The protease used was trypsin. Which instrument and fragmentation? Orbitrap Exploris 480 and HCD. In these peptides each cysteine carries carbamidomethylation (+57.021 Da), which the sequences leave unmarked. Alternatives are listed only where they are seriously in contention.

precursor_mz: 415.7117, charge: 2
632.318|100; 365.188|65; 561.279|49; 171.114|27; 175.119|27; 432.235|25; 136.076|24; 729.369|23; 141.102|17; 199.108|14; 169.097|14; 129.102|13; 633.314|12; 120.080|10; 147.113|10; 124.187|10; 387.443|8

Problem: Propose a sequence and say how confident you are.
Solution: TPAEWAR
Match probability: 99%
Could also be: none close

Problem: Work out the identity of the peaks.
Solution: 175.119 (y1), 432.235 (y3), 561.279 (y4), 632.318 (y5), 729.369 (y6), 365.188 (y6^2), 199.108 (b2), 171.114 (a2), 141.102 (internal PA-28), 169.097 (internal PA)

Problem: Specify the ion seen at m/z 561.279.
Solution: mz=561.279; ion=y4; description=the last 4 residues (EWAR), charge 1+